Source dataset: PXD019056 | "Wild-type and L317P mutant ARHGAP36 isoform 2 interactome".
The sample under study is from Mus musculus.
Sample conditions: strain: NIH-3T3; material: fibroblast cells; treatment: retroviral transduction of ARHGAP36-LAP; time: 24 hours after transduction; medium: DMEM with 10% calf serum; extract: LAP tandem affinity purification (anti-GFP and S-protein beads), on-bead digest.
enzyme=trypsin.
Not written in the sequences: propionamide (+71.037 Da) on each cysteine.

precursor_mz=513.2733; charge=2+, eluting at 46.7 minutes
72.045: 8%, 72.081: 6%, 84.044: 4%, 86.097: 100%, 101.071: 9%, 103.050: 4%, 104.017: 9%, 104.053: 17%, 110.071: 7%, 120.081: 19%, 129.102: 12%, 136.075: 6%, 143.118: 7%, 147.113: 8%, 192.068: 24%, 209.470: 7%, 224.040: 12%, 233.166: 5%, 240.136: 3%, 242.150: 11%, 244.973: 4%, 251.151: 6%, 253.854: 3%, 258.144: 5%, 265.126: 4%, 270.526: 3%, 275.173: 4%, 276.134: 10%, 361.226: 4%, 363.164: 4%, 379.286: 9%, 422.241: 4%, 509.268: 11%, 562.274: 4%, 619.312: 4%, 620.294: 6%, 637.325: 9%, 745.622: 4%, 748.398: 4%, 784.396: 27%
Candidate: AGIFQSFQK (confidence 99%)
Modified residues: none
Chemical formula: C48H72N12O13
Calculated mass: 1024.5342 Da
Error: -2.1 ppm
Share of listed intensity explained: 61%
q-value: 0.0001
Protein: Probable ATP-dependent RNA helicase DDX28 (Ddx28, Q9CWT6)
Residues: 437-445
Protein's organism: Mus musculus
Precursor neutral mass: 1024.532 Da
Matched peaks: 147.113 -> y1 +K; 275.173 -> y2 +Q; 422.241 -> y3 +F; 509.268 -> y4 +S; 637.325 -> y5 +Q; 784.396 -> y6 +F; 242.150 -> b3 +AGI; 129.102 -> y1-H2O; 258.144 -> y2-NH3; 619.312 -> y5-H2O; 620.294 -> y5-NH3; 101.071 -> a2; 276.134 -> internal FQ; 363.164 -> internal FQS; 84.044 -> imm. Q-NH3; 86.097 -> imm. L/I; 120.081 -> imm. F